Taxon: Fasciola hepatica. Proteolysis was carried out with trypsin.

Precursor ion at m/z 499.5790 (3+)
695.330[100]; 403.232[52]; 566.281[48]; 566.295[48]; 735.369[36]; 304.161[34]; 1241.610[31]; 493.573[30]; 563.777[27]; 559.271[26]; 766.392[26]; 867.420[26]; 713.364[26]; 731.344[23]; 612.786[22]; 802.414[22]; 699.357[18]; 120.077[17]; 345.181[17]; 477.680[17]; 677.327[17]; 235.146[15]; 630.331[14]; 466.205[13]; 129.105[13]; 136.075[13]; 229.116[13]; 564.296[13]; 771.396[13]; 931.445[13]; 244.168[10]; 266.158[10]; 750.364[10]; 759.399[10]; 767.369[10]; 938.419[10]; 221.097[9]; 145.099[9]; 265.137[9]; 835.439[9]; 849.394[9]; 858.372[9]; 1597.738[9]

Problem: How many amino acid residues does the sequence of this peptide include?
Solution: 13 residues long.

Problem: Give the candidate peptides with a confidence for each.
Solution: SKEDVATAEYVER
Chance of being right: 0.99

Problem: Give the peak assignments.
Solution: 136.075 = imm Y, 229.116 = internal VE, 304.161 = y2, 345.181 = b3, 403.232 = y3, 493.573 = prec-H2O 3+, 559.271 = b5, 566.295 = y4, 677.327 = y5-H2O, 695.330 = y5, 731.344 = b7, 849.394 = y7-H2O, 867.420 = y7, 931.445 = b9

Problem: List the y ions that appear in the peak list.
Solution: y2, y3, y4, y5 and y7.